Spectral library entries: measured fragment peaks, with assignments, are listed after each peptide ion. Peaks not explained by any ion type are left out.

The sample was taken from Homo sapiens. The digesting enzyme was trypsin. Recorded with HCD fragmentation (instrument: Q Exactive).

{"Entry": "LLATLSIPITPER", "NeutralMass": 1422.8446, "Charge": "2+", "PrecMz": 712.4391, "peaks": [[175.121,37,"y1+"],[199.182,45,"a2+"],[227.179,54,"b2+"],[581.376,26,"b6-H2O+"],[825.482,25,"y7+"],[912.526,100,"y8+"],[1025.597,29,"y9+"],[1126.668,27,"y10+"],[1179.667,29,"y11-H2O+"],[1197.703,39,"y11+"]]}
Posterior probability: 99%

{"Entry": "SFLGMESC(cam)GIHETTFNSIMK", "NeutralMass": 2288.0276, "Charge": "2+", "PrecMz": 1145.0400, "peaks": [[207.115,50,"a2+"],[235.110,61,"b2+"],[278.157,81,"y2+"],[405.219,23,"b4+"],[460.260,22,"y4-H2O+"],[478.276,24,"y4+"],[592.315,21,"y5+"],[739.385,21,"y6+"],[840.423,22,"y7+"],[877.406,20,"y15++"],[941.469,49,"y8+"],[971.437,32,"y17++"],[1027.968,30,"y18++"],[1028.474,50,"y18++ isotope"],[1070.526,50,"y9+"],[1082.467,20,"b10+"],[1136.026,31,"p-H2O++"],[1207.593,100,"y10+"],[1219.526,24,"b11+"],[1320.636,17,"y11+"],[1348.579,27,"b12+"],[1377.691,41,"y12+"],[1624.721,50,"y14+"],[1811.775,20,"b16+"]]}
Posterior probability: 99%